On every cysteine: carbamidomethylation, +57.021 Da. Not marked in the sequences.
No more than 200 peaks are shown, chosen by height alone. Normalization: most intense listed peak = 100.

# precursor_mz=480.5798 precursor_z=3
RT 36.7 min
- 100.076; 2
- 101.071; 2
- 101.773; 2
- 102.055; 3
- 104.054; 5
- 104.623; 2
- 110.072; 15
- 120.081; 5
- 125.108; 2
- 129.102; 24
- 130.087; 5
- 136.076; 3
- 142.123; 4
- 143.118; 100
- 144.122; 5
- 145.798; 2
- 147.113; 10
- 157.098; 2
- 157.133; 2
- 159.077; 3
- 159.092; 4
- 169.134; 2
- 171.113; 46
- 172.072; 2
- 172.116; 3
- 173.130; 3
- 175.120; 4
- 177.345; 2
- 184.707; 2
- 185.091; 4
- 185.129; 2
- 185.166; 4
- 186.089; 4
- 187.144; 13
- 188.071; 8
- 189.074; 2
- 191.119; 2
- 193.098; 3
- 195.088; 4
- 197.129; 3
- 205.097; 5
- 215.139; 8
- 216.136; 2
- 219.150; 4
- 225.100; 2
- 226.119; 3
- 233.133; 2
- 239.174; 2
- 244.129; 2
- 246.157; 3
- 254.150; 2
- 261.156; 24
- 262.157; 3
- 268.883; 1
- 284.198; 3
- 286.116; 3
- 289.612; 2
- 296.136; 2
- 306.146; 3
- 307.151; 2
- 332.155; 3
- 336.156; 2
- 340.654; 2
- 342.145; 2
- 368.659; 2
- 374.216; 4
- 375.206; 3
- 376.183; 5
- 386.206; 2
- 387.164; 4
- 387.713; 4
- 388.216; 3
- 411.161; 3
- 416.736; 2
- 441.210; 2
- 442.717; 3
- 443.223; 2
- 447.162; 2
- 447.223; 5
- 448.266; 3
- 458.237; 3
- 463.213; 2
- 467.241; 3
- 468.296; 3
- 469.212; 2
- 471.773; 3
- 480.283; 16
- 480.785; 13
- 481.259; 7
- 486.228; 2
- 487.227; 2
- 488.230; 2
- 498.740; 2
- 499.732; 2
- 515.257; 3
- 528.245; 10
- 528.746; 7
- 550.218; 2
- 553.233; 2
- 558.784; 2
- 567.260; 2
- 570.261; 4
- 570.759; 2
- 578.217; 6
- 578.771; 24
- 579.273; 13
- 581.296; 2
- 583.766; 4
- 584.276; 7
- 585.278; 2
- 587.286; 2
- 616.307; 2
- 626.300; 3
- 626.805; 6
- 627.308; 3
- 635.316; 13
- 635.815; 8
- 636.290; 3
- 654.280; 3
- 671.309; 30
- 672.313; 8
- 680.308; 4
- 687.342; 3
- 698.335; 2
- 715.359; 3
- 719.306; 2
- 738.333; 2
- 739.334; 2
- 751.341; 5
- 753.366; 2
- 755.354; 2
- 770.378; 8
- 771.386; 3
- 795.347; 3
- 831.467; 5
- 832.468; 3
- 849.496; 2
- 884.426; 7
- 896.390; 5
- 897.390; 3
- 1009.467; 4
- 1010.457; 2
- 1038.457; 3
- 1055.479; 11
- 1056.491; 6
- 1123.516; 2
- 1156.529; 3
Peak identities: 147.113 y1+ +K, 261.156 y2+ +N, 376.183 y3+ +N[Deamidated], 447.223 y4+ +A, 584.276 y5+ +H, 671.309 y6+ +S, 336.156 y6++, 770.378 y7+ +V, 884.426 y8+ +N, 442.717 y8++, 499.732 y9++ +N, 1055.479 y10+ +G, 528.245 y10++, 1156.529 y11+ +T, 578.771 y11++, 635.316 y12++ +L, 171.113 b2+ +AV, 284.198 b3+ +L, 129.102 y1-H2O+, 130.087 y1-NH3+, 244.129 y2-NH3+, 567.260 y5-NH3+, 654.280 y6-NH3+, 753.366 y7-NH3+, 1038.457 y10-NH3+, 570.261 y11-NH3++, 626.300 y12-H2O++, 626.805 y12-NH3++, 581.296 b12-H2O++, 143.118 a2+, 159.077 int(TG), 172.072 int(GN), 187.144 int(LT-CO), 197.129 int(LT-H2O), 215.139 int(LT), 225.100 int(SH), 286.116 int(GNN), 296.136 int(SHA), 386.206 int(LTGN), 387.164 int(TGNN), 411.161 int(SHAN[Deamidated]), 110.072 imm H, 144.122 a2+ isotope, 172.116 b2+ isotope, 262.157 y2+ isotope, 443.223 y8++ isotope, 528.746 y10++ isotope, 570.759 y11-NH3++ isotope, 579.273 y11++ isotope, 585.278 y5+ isotope, 627.308 y12-NH3++ isotope, 635.815 y12++ isotope, 672.313 y6+ isotope, 771.386 y7+ isotope, 1056.491 y10+ isotope
Assignment: AVLTGNNVSHAN[Deamidated]NK [95%]
Elemental formula: C59H98N20O22 | Calculated monoisotopic mass: 1438.7165 Da | Intensity explained: 63% | Cleavages seen: 12 of 13 | Precursor neutral mass: 1438.718 Da | Stretches of unproven order: A1-V2

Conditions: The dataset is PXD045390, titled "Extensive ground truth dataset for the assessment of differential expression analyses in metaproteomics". Proteolysis was carried out with trypsin. Instrument: Orbitrap Exploris 480; fragmentation: HCD.